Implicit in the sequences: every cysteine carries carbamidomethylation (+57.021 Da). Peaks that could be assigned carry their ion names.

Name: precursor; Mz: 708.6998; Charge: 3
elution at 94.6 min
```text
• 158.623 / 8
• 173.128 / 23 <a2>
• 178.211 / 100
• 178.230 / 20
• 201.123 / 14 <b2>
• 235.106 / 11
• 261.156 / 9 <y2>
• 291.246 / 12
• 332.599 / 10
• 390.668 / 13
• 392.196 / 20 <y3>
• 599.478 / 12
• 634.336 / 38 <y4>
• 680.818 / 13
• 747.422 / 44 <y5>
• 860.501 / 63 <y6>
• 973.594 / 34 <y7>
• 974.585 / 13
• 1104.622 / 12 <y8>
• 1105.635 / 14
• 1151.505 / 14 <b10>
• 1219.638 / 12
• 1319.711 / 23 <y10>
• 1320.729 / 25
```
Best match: LSDFNDITNMLLLK(+114.04)MNK
ID confidence: secure
Modified residues: a diglycine remnant of ubiquitin on K14
Elemental formula: C92H154N24O29S2
Share of listed intensity explained: 53%
Bond coverage: 9 of 16
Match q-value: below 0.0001
Observed mass: 2123.078 Da

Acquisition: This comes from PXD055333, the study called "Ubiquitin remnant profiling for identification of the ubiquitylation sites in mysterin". organism=Homo sapiens. Conditions of this sample: strain: HEK293T; material: cells; genotype: mysterin RING finger and ATPase mutant (H4014N/K2426A/K2775A) overexpression; extract: K-ε-GG ubiquitin remnant peptide enrichment. The digestion used trypsin. Run on Orbitrap Fusion Lumos, fragmented with HCD.